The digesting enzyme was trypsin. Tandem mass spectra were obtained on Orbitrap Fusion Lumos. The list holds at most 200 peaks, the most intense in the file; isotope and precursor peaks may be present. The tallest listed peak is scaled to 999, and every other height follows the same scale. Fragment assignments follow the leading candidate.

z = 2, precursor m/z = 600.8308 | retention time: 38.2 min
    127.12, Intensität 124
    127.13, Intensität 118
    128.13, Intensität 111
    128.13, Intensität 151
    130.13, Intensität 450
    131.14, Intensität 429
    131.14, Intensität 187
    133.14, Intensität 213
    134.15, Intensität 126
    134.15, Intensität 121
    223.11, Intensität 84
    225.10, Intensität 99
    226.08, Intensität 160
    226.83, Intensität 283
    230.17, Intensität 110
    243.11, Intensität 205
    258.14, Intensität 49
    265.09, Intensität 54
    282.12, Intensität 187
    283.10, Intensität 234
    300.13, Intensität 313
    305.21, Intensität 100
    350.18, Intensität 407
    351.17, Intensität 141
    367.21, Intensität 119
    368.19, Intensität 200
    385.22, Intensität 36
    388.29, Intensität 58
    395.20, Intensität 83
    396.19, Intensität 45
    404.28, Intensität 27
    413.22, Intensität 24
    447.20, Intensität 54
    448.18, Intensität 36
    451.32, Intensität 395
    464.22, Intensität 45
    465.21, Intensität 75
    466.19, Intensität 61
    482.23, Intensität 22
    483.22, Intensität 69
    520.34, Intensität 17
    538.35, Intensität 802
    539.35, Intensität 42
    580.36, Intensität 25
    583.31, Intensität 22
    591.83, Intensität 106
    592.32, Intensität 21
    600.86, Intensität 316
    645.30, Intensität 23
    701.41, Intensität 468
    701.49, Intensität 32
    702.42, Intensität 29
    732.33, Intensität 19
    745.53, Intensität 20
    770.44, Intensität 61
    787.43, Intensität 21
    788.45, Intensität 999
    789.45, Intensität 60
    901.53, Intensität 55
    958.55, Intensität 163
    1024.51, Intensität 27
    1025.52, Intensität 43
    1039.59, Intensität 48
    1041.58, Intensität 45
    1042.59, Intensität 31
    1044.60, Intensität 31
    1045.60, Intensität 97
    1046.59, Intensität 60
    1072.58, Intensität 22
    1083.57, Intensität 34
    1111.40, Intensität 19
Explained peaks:
788.45 y(4)
538.35 y(2)
701.41 y(3)
130.13 tag reporter
131.14 tag reporter
451.32 y(1)
300.13 b(3)
283.10 b(3)-NH3
133.14 tag reporter
243.11 b(2)
282.12 b(3)-H2O
131.14 tag reporter
958.55 y(6)
226.08 b(2)-NH3
128.13 tag reporter
134.15 tag reporter
127.12 tag reporter
134.15 tag reporter
127.13 tag reporter
128.13 tag reporter
591.83 prec-H2O 2+
305.21 tag ion
225.10 b(2)-H2O
395.20 b(4)-H2O
483.22 b(5)-NH3
770.44 y(4)-H2O
789.45 y(4) iso1
901.53 y(5)
258.14 int(GIS)
396.19 b(4)-NH3
539.35 y(2) iso1
385.22 a(4)
702.42 y(3) iso1
413.22 b(4)
645.30 b(6)-H2O
482.23 b(5)-H2O
732.33 b(7)-H2O
520.34 y(2)-H2O
What it could be: {"QNGISYSK(tmtpro)": 0.99}
Mods: a TMTpro tag on K8 | Calculated mass: 1199.6471 Da | Precursor error: -0.0 ppm | Observed mass: 1199.647 Da | Residues whose order the peaks leave open: Q1-N2